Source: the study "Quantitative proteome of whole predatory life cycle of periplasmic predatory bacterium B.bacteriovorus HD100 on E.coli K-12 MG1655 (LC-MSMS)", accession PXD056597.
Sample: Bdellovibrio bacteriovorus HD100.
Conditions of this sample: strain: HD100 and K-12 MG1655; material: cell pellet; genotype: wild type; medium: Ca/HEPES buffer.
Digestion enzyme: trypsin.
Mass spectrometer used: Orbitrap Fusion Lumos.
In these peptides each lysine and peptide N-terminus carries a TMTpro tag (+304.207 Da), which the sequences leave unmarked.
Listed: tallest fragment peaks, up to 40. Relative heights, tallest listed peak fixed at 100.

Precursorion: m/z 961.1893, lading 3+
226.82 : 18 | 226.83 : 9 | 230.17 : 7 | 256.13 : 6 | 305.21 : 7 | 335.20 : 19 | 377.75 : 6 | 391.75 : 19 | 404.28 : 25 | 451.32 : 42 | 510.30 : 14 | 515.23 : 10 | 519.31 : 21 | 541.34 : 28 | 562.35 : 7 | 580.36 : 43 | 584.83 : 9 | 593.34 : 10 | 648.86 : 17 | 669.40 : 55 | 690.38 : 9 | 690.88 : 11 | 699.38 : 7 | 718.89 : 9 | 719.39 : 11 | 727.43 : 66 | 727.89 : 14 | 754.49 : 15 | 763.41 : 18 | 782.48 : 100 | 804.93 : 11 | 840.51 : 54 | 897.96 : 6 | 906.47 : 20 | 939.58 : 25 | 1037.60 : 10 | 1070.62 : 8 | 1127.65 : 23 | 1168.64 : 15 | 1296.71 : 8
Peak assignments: PSA internal 256.13; whole tag 305.21; b3²⁺ 335.20; b4²⁺ 391.75; b1 404.28; y1 451.32; b7-H2O²⁺ 510.30; PSAMQ internal 515.23; b7²⁺ 519.31; b2 541.34; y2-H2O 562.35; y2 580.36; b8²⁺ 584.83; b9²⁺ 648.86; b3 669.40; b10-H2O²⁺ 690.38; b10-H2O²⁺+i 690.88; b10²⁺ 699.38; b11-H2O²⁺ 718.89; b11-H2O²⁺+i 719.39; y3 727.43; b11²⁺ 727.89; a4 754.49; b12²⁺ 763.41; b4 782.48; b13-H2O²⁺ 804.93; y4 840.51; b15-NH3²⁺ 897.96; b15²⁺ 906.47; y5 939.58; b7 1037.60; y6 1070.62; y7 1127.65; b8 1168.64; b9 1296.71
ID: VHQIPSAMQTGATQGMVLFEK [0.99]
Modified residues: only the fixed ones | Elemental formula: C115[13C]14H211N29[15N]4O36S2 | Explained intensity: 94% | Bond coverage: 17 of 20 | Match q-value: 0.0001 | Source protein: Twitching motility protein (pilT, Q6MGS0) | Protein positions: 300-320 | Organism: Bdellovibrio bacteriovorus | Order taken from the database: P5-A7, T13-Q14